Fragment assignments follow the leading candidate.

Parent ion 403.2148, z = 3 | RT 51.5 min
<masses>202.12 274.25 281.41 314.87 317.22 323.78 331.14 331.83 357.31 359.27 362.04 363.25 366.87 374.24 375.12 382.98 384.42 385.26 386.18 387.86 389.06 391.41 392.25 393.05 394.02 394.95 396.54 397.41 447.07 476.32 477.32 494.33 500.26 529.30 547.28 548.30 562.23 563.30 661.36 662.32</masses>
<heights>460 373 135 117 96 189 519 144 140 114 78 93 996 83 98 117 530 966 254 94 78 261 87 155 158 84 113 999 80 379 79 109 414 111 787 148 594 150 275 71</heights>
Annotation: 476.32 is y4, 547.28 is y5, 274.25 is y5^2+, 323.78 is y6^2+, 562.23 is b4, 661.36 is b5, 331.14 is b5^2+, 366.87 is b6^2+, 397.41 is p-H2O^3+, 477.32 is y4 M+1, 548.30 is y5 M+1, 563.30 is b4 M+1, 662.32 is b5 M+1
Sequence: RFEEVASEIK (0.98)
PTMs: none | Share of listed intensity explained: 52% | Backbone bonds with an ion: 3 of 9 | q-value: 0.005 | Species: Borreliella burgdorferi | Neutral mass: 1206.623 Da | Residues whose order the peaks leave open: R1-E4, S7-K10

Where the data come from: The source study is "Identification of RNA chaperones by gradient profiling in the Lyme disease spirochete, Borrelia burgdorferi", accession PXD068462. Material from Borreliella burgdorferi was analysed. The enzyme used for digestion was trypsin. Acquisition details: instrument LTQ Orbitrap Velos, fragmentation CID. The fragment scans are low resolution (about ±0.5 m/z).